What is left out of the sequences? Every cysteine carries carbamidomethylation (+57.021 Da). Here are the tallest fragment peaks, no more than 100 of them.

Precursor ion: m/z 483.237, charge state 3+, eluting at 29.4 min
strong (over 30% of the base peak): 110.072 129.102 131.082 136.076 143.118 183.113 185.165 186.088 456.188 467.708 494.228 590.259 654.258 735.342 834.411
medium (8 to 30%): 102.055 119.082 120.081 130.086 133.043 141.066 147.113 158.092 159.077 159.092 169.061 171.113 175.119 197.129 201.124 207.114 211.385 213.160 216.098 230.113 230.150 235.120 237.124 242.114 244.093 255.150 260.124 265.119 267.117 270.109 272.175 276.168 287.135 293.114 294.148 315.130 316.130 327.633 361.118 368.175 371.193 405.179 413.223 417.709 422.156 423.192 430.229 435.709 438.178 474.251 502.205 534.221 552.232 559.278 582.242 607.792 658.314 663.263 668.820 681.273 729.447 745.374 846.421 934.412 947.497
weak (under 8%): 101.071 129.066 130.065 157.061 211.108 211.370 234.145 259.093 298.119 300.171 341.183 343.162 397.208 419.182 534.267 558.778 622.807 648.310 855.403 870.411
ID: ANEWLVSNHYSK - 0.99
Modifications: none
Elemental formula: C65H94N18O20
Calculated mass: 1446.6892 Da
Intensity explained: 32%
Source protein: ABC transporter permease (H16_A2257, Q0K9G7)
Neutral mass: 1446.689 Da
Order not fixed by the main ion series: A1-N2
Peak annotations: y1 = 147.113, y2 = 234.145, y3 = 397.208, y4 = 534.267, y5 = 648.310, y6 = 735.342, y6^2 = 368.175, y7 = 834.411, y7^2 = 417.709, y8 = 947.497, y8^2 = 474.251, b2 = 186.088, b3 = 315.130, y1-H2O = 129.102, y1-NH3 = 130.086, y9-NH3^2 = 558.778, y10-H2O^2 = 622.807, b2-NH3 = 169.061, a2 = 158.092, a3 = 287.135, int SNHY = 502.205, imm(E) = 102.055, imm(H) = 110.072, imm(Y) = 136.076, imm(W) = 159.092, y9-NH3^2 iso1 = 559.278
Probably co-isolated: SATYEEICAEM(ox)K [z=3] - b2 = 159.077, b3 = 260.124, y2 = 294.148, y3 = 423.192, y4 = 494.228, b5 = 552.232, y5 = 654.258, b6 = 681.273

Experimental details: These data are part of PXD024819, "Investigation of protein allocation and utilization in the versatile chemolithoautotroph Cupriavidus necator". Organism(s): Cupriavidus necator H16. Sample details: strain: H16 (DSM 428); genome: GCA_000009285.2; material: whole cells; setting: chemostat steady state; medium: minimal medium, ammonium limitation (fructose carbon source); dilution rate: 0.20 per hour. Digestion was done with trypsin. Instrument: Q Exactive HF (fragmentation by HCD).